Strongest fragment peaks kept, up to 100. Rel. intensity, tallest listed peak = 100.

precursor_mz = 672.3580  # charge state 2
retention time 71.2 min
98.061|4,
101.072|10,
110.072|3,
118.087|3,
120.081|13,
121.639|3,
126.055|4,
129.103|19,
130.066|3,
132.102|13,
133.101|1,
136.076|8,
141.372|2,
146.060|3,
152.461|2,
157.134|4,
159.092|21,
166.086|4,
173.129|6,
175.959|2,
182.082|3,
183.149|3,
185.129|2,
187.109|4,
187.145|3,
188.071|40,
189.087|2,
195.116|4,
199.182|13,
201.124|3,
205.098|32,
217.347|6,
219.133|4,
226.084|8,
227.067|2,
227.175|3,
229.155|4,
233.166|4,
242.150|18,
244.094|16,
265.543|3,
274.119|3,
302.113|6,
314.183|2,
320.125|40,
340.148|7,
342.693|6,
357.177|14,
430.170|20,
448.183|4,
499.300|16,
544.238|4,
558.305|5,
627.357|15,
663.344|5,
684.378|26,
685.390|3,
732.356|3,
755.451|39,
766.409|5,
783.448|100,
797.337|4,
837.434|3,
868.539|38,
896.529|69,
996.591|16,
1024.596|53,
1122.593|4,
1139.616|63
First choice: RTLQQGVLQDW [firm, 99%]
Elemental formula: C59H94N18O18 | Calculated monoisotopic mass: 1342.6993 Da | Matched intensity: 72% | Cleavages seen: 7 of 10 | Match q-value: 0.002
Identified fragments: 101.07 Imm-Q | 159.09 Imm-W | 205.10 y1 | 242.15 LQ internal | 244.09 QD internal | 302.11 y2-H2O | 314.18 b5 2+ | 320.13 y2 | 342.69 b6 2+ | 357.18 LQD internal | 430.17 y3-H2O | 448.18 y3 | 499.30 b4 | 544.24 y4-NH3 | 627.36 b5 | 684.38 b6 | 755.45 a7 | 783.45 b7 | 868.54 a8 | 896.53 b8 | 996.59 a9 | 1024.60 b9 | 1122.59 b10-NH3 | 1139.62 b10

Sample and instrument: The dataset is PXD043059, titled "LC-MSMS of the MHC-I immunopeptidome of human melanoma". Material from Homo sapiens was analysed. Sample conditions: extract: MHC class I immunoprecipitated peptides. Measurement was carried out with no protease digestion. The instrument used was orbitrap.